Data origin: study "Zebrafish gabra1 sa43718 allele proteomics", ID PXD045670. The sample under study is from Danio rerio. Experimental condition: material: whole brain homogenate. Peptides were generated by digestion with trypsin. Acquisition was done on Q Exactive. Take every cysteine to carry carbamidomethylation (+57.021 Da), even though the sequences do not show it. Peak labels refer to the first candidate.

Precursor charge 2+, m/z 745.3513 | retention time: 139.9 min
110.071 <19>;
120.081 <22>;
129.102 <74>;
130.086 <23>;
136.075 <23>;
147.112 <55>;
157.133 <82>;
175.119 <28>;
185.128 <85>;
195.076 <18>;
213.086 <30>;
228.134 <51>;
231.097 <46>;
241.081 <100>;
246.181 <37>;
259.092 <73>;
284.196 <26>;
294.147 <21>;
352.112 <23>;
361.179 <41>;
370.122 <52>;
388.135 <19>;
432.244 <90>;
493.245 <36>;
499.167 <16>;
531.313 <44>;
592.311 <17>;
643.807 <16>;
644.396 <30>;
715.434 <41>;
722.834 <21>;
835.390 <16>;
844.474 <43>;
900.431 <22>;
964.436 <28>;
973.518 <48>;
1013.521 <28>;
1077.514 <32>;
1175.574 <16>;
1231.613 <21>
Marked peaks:
* 129.102 = y1-H2O
* 130.086 = y1-NH3
* 147.112 = y1
* 231.097 = a2
* 241.081 = b2-H2O
* 246.181 = y2
* 259.092 = b2
* 370.122 = b3-H2O
* 388.135 = b3
* 432.244 = y4
* 499.167 = b4-H2O
* 531.313 = y5
* 644.396 = y6
* 715.434 = y7
* 844.474 = y8
* 973.518 = y9
* 1231.613 = y11
Assignment: EEEEEEALVGEVK, 99%
Intensity explained: 54%
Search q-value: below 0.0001
Likely interfering peptide: AIVQLENEVAQM[Oxidation]K/2 at m/z 744.89, with b2 185.128, b3 284.196, y2 294.147, y4 493.245, y5 592.311, y7 835.390, y8 964.436